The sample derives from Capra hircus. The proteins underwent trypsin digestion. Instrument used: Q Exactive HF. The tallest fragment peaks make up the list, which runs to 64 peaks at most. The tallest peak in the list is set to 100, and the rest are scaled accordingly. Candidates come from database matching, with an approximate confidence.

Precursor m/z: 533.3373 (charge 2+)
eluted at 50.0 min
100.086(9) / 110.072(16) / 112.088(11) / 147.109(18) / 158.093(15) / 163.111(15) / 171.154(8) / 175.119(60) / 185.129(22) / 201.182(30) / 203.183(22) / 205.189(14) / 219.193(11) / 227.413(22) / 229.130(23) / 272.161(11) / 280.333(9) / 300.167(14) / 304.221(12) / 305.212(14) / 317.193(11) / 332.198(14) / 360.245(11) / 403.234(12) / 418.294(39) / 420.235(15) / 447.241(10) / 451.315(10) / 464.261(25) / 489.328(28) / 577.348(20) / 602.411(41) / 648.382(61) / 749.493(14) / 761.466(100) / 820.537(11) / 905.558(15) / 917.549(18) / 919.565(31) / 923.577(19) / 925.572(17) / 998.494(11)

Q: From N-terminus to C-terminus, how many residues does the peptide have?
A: 7 residues long.

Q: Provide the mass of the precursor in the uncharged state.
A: In daltons, 1064.660, from (m/z − 1.00728) × 2.

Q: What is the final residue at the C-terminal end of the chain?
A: Arginine, symbol R.

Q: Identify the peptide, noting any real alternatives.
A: (+304.21)-LALFAAR
Estimated confidence: 99%

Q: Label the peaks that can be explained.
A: 112.088 is Imm-R-NH3; 158.093 is y1-NH3; 175.119 is y1; 185.129 is int AL; 229.130 is y2-NH3; 300.167 is y3-NH3; 305.212 is whole tag; 317.193 is y3; 332.198 is int ALF; 403.234 is int ALFA; 418.294 is b1; 447.241 is y4-NH3; 464.261 is y4; 489.328 is b2; 577.348 is y5; 602.411 is b3; 648.382 is y6; 749.493 is b4; 820.537 is b5